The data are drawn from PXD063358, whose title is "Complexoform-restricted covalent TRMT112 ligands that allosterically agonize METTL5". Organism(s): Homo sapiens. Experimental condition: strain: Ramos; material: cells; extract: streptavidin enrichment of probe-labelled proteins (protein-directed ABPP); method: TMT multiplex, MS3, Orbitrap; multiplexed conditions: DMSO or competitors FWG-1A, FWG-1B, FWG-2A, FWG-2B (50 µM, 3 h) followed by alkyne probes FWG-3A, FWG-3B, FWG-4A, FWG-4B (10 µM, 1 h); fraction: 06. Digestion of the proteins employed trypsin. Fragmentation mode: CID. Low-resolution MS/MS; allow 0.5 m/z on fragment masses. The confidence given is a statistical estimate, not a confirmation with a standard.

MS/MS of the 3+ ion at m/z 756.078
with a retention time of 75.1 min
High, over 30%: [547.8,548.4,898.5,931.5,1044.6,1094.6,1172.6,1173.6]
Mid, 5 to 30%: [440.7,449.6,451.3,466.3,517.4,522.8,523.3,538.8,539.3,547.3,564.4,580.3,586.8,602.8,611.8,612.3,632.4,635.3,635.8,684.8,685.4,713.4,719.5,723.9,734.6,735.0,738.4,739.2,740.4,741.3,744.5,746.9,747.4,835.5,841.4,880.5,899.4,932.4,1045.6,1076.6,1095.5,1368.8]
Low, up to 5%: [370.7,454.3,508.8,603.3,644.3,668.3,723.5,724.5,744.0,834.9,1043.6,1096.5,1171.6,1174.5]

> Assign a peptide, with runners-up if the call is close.
[+304.2071]-LVDSPDIQPVGTC[+57.0215]EK[+304.2071] (99%)

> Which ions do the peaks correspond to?
451.3 = y1; 580.3 = y2; 740.4 = y3; 370.7 = y3^2; 841.4 = y4; 898.5 = y5; 1094.6 = y7; 547.8 = y7^2; 611.8 = y8^2; 668.3 = y9^2; 517.4 = b2; 632.4 = b3; 719.5 = b4; 931.5 = b6; 1044.6 = b7; 522.8 = b7^2; 1172.6 = b8; 586.8 = b8^2; 635.3 = b9^2; 1368.8 = b10; 684.8 = b10^2; 713.4 = b11^2; 723.5 = y3-NH3; 880.5 = y5-H2O; 1076.6 = y7-H2O; 538.8 = y7-H2O^2; 602.8 = y8-H2O^2; 741.3 = y3 13C; 899.4 = y5 13C; 932.4 = b6 13C; 1045.6 = b7 13C; 1095.5 = y7 13C; 1173.6 = b8 13C